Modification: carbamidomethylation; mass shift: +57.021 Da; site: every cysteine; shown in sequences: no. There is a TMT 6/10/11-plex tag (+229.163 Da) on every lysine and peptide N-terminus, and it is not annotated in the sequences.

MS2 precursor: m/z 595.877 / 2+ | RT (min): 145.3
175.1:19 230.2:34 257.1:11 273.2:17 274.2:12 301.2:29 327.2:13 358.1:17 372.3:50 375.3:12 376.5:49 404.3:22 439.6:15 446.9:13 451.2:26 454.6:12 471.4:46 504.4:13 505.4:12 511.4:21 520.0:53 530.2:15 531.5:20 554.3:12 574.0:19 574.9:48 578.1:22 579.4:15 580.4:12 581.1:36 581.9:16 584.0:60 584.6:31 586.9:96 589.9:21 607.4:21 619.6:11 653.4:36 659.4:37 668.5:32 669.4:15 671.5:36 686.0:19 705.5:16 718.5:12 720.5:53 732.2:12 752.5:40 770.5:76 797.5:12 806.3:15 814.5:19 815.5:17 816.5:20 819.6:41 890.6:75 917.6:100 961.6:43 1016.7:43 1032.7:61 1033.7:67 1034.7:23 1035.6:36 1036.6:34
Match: AAVLSVFVR [confident]
PTMs: only the fixed ones
Formula: C53[13C]4H96N13[15N]O13
Calculated mass: 1189.7386 Da
Protein match: Attractin (ATRN, O75882)
Position in protein: 1366-1374
Taxon: Homo sapiens
Peak assignments: 917.6 -> b7+, 586.9 -> precursor-H2O++, 770.5 -> b6+, 890.6 -> y8+, 720.5 -> y6+, 372.3 -> b2+, 471.4 -> b3+, 1016.7 -> b8+, 819.6 -> y7+, 752.5 -> b6-H2O+, 671.5 -> b5+, 653.4 -> b5-H2O+, 584.6 -> b4+, 301.2 -> b1+, 404.3 -> y3-NH3+, 607.4 -> y5+, 175.1 -> y1+, 273.2 -> a1+, 274.2 -> y2+

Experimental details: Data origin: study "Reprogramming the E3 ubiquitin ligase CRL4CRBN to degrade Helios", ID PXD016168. The sample comes from Homo sapiens. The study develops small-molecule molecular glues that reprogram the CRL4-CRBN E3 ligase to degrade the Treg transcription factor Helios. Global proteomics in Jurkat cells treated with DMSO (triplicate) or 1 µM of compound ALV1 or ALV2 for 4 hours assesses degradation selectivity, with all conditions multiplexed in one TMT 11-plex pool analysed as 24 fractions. Sample conditions: run type: fraction series; strain: Jurkat; material: cells; health: T-cell acute lymphoblastic leukemia cell line; time: 4 hours; tmt channels: vehicle (DMSO) x3, ALV1 1 µM, ALV2 1 µM; fraction: 10. Digestion enzyme: trypsin. The instrument was Orbitrap Fusion Lumos, and the fragmentation method was CID. The fragment scans are low resolution (about ±0.5 m/z).